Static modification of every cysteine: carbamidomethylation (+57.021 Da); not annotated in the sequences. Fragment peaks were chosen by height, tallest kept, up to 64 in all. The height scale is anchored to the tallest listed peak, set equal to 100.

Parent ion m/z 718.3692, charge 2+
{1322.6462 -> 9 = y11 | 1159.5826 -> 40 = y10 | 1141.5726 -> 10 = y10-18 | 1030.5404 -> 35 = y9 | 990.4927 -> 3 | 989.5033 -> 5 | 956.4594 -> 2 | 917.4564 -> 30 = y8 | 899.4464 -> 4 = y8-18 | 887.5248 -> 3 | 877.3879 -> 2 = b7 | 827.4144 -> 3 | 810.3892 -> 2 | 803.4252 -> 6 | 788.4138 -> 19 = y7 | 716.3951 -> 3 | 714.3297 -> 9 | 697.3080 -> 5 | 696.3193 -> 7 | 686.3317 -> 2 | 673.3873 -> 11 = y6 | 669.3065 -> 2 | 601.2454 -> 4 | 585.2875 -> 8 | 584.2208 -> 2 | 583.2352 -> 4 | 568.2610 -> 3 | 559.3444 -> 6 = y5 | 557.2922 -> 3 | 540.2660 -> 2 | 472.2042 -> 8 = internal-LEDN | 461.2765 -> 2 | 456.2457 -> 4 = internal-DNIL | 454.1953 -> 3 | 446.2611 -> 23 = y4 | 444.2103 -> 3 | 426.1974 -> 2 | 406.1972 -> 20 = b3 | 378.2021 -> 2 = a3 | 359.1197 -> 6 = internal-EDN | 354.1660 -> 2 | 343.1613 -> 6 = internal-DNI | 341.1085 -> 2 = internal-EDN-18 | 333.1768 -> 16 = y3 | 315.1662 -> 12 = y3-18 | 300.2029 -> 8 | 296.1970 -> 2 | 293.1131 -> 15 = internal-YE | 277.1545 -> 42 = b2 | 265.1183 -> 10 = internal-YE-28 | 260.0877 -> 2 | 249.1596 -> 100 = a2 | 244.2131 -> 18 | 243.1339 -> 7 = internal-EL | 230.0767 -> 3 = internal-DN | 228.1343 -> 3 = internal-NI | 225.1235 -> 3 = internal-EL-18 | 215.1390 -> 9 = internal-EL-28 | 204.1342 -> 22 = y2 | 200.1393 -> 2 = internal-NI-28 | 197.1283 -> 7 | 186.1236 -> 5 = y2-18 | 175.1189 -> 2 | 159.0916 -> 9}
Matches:
- LYELEDNILEGK (prob. 0.99)
Precursor error: -0.3 ppm
Backbone bonds with an ion: 10 of 11
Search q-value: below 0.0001

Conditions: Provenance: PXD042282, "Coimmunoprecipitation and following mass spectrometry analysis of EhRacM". Biological source: Entamoeba histolytica HM-1:IMSS. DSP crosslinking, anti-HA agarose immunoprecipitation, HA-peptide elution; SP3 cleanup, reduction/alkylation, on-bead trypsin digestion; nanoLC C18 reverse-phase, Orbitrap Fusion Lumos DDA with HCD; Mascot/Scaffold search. Experimental condition: strain: HM-1:IMSS; material: trophozoites; genotype: empty vector (pEhEx-HA mock); treatment: DSP crosslinking; medium: BIS medium; extract: anti-HA co-immunoprecipitation eluate. Proteolysis was carried out with trypsin. Spectra from Orbitrap Fusion Lumos.